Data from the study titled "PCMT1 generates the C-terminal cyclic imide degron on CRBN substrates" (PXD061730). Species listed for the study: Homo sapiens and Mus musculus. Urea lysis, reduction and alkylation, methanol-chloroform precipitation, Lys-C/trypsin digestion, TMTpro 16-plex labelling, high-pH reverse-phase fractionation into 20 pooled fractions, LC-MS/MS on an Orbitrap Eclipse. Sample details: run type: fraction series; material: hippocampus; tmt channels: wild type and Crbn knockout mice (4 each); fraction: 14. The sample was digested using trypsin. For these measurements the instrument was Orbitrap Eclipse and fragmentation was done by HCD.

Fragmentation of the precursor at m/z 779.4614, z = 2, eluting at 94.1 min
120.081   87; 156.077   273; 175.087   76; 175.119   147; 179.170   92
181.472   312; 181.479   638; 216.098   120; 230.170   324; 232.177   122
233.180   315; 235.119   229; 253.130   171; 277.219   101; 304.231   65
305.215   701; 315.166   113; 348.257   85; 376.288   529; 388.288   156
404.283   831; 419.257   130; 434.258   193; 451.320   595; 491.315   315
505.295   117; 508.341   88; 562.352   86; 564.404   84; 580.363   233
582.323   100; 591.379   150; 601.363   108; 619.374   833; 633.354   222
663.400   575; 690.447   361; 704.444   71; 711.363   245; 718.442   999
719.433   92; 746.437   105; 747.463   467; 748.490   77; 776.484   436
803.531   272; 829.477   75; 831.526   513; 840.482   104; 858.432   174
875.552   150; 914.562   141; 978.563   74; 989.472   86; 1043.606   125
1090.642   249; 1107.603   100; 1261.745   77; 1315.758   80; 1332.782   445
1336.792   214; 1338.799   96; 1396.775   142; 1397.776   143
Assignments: 305.215 intact tag; 315.166 int SQV; 376.288 a1+; 404.283 b1+; 451.320 y1+; 491.315 b2+; 562.352 y2-H2O+; 580.363 y2+; 591.379 a3+; 601.363 b3-H2O+; 619.374 b3+; 663.400 y3-CH4SO+; 690.447 a4+; 718.442 b4+; 747.463 precursor-CH4SO++; 776.484 y4-CH4SO+; 803.531 a5+; 831.526 b5+; 840.482 y4+; 875.552 y5-CH4SO+; 914.562 b6-CH4SO+; 978.563 b6+; 1043.606 b7-CH4SO+; 1090.642 y7-CH4SO+; 1107.603 b7+
Leading candidate: [+304.2071]-VSQVIM[+15.9949]EK[+304.2071]
Probability: 0.99
Mods: a TMTpro tag on the N-terminus, oxidation on M6 and a TMTpro tag on K8; Calculated mass: 1556.9093 Da; Precursor error: -0.7 ppm; Share of listed intensity explained: 59%; Backbone bonds with an ion: 7 of 7; Stretches of unproven order: none